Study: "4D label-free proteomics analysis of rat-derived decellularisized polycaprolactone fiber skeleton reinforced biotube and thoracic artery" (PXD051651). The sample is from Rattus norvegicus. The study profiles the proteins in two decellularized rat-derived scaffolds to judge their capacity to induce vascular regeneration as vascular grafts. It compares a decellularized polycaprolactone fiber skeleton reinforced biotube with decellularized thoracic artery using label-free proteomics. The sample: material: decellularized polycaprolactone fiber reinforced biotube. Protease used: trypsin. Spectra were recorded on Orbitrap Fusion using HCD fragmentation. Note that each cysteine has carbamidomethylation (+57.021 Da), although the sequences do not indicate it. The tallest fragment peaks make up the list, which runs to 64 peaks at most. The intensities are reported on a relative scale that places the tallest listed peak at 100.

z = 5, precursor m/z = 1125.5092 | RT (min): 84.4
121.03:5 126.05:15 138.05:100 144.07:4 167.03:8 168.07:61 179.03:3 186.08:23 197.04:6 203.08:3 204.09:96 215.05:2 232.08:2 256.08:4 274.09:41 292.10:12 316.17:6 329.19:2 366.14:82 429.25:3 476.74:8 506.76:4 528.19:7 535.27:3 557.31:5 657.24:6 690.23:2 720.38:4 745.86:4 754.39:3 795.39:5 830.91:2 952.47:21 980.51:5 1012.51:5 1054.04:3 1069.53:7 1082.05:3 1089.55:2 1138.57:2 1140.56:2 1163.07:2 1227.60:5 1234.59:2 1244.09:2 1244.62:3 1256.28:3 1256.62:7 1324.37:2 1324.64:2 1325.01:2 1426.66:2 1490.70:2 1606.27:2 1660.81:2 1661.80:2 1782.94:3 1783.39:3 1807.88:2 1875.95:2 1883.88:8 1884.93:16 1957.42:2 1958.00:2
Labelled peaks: -
Likeliest peptide: unassigned